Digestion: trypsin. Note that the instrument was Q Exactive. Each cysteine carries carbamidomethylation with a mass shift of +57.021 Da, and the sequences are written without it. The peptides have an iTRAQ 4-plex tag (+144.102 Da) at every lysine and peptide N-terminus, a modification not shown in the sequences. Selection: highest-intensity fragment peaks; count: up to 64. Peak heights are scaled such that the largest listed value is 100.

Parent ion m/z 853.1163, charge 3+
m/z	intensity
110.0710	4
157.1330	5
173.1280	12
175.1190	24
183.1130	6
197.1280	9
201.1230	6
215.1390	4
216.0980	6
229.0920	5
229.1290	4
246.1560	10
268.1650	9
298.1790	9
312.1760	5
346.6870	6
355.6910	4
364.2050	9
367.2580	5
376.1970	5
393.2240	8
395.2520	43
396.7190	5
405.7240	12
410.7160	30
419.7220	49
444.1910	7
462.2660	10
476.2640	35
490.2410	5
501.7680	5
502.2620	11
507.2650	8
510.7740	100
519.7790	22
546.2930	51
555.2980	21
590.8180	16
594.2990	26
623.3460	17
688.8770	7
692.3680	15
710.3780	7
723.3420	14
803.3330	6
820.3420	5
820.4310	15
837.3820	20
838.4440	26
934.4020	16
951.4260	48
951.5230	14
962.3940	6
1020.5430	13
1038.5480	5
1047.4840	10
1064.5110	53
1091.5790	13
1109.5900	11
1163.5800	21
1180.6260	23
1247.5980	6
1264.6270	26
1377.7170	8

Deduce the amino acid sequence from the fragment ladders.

The precursor, m/z 853.1163 with charge state 3+, has neutral mass 2556.327 Da.

The y ions, taken from the C-terminus, build up from water plus a proton (19.018):
y1 175.1190: +156.1012 = R
y2 246.1560: +71.0370 = A
y3 393.2240: +147.0680 = F
y4 507.2650: +114.0410 = N
y5 594.2990: +87.0340 = S
y6 723.3420: +129.0430 = E
y7 837.3820: +114.0400 = N
y8 951.4260: +114.0440 = N
y9 1064.5110: +113.0850 = L/I
y10 1163.5800: +99.0690 = V
y11 1264.6270: +101.0470 = T
y12 1377.7170: +113.0900 = L/I
End of the y ladder to MH+: 1179.62 = a gap that this step does not resolve

b ladder, read from the N-terminal end, beginning with a proton (1.007):
b2 395.2520: +394.2447 = perhaps H + L/I, after taking off the terminal +144.10 (order unknown)
b4 623.3460: +228.0940 = perhaps D + L/I, or E + V, or M + P, or N + N (order unknown)
b5 710.3780: +87.0320 = S
b6 838.4440: +128.0660 = Q
b7 951.5230: +113.0790 = L/I
b8 1038.5480: +87.0250 = S
b9 1109.5900: +71.0420 = A
b10 1180.6260: +71.0360 = A

Partial sequence: (394.2447 Da)(228.0940 Da)SQLSAALTVLNNESNFAR. Mass does not tell L from I, so L stands for either.

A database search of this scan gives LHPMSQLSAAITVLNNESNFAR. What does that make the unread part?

- [iTRAQ4plex]-LH: calculated 394.245, observed 394.2447
- PM: calculated 228.093, observed 228.0940
Calculated mass 2556.324 Da; observed 2556.327 Da.

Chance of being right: 0.99
Matched peaks:
175.1190: y1
246.1560: y2
393.2240: y3
507.2650: y4
594.2990: y5
723.3420: y6
837.3820: y7
951.4260: y8
1064.5110: y9
1163.5800: y10
1264.6270: y11
1377.7170: y12
395.2520: b2
623.3460: b4
312.1760: b4++
710.3780: b5
355.6910: b5++
838.4440: b6
419.7220: b6++
951.5230: b7
476.2640: b7++
1038.5480: b8
519.7790: b8++
1109.5900: b9
555.2980: b9++
1180.6260: b10
590.8180: b10++
229.1290: y2-NH3
376.1970: y3-NH3
490.2410: y4-NH3
934.4020: y8-NH3
1047.4840: y9-NH3
1247.5980: y11-NH3
692.3680: b5-H2O
346.6870: b5-H2O++
820.4310: b6-H2O
410.7160: b6-H2O++
1020.5430: b8-H2O
510.7740: b8-H2O++
1091.5790: b9-H2O
546.2930: b9-H2O++
688.8770: b12-H2O++
367.2580: a2
173.1280: int LS-CO
183.1130: int LS-H2O
197.1280: int IT-H2O
201.1230: int LS
215.1390: int IT
216.0980: int SQ
229.0920: int NN
444.1910: int PMSQ
110.0710: immonium H